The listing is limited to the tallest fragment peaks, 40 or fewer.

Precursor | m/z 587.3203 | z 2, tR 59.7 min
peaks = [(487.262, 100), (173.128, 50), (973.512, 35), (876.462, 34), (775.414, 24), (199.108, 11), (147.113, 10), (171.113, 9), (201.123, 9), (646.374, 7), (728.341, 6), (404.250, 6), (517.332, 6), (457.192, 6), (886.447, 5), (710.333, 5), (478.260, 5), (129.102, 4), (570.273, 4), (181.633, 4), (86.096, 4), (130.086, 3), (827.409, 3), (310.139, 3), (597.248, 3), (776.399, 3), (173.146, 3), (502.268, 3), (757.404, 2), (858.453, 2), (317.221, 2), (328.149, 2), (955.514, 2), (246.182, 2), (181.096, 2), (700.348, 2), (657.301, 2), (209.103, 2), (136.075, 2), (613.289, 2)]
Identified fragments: y1 +K 147.113 | y2 +V 246.182 | y3 +A 317.221 | y4 +S 404.250 | y5 +L 517.332 | y6 +E 646.374 | y7 +E 775.414 | y8 +T 876.462 | y9 +P 973.512 | y9++ 487.262 | b2 +SL 201.123 | b6 657.301 | y1-H2O 129.102 | y1-NH3 130.086 | y7-H2O 757.404 | y8-H2O 858.453 | y9-H2O 955.514 | y9-H2O++ 478.260 | a2 173.128 | int(AV) 171.113 | int(PT-H2O) 181.096 | int(PT) 199.108 | int(PTE-H2O) 310.139 | int(PTE) 328.149 | int(PTEE) 457.192 | int(PTEEL) 570.273 | imm L/I 86.096
First choice: SLPTEELSAVK (almost certain)
Modified residues: none
Elemental formula: C51H88N12O19
Matched intensity: 89%
Precursor neutral mass: 1172.626 Da

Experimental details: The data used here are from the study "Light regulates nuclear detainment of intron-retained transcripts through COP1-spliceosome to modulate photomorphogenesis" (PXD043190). Source species: Arabidopsis thaliana. Sample details: genotype: DCS3 overexpression (HA tag); treatment: immunoprecipitation bait DCS3 (HA tag). The protease used was trypsin. Peptides were fragmented with HCD and the spectra were recorded on Orbitrap Fusion.